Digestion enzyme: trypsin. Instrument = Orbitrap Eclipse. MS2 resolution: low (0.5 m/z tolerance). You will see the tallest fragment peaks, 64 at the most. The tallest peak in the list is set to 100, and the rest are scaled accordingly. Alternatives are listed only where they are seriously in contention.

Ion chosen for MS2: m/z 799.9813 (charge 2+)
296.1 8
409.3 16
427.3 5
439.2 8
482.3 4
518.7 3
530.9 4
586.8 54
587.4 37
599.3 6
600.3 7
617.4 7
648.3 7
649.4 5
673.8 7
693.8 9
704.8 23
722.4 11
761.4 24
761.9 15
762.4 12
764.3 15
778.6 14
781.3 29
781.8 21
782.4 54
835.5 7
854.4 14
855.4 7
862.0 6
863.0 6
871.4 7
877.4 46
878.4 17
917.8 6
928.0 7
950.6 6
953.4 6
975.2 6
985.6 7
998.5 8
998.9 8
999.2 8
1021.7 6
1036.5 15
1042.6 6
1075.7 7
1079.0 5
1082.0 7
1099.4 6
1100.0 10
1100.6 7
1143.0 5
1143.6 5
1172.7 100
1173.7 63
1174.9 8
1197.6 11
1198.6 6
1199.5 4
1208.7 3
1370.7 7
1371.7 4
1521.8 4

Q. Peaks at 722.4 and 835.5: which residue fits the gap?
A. The interval measures 113.1 and matches leucine or isoleucine (L/I), residue mass 113.1.

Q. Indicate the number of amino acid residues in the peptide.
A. It has 14 residues.

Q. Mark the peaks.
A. 296.1 -> b3-H2O; 409.3 -> b4-H2O; 427.3 -> b4; 439.2 -> y7++; 586.8 -> y10++; 599.3 -> y5-H2O; 600.3 -> y5-NH3; 617.4 -> y5; 693.8 -> y12++; 722.4 -> b7; 764.3 -> y6; 835.5 -> b8; 877.4 -> y7; 878.4 -> y7 M+1; 1075.7 -> y9; 1172.7 -> y10; 1173.7 -> y10 M+1; 1370.7 -> b12; 1371.7 -> b12 M+1

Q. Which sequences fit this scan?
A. IVTLPPTIFKPYPL - almost certain

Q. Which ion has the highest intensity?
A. Ion: y10. m/z: 1172.7. Corresponds to the last 10 residues (PPTIFKPYPL), charge 1+.

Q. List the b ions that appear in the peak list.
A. b4, b7, b8 and b12.

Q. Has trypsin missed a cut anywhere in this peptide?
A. None.

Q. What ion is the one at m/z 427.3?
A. m/z 427.3 is identified as b4, representing the first 4 residues (IVTL), charge 1+.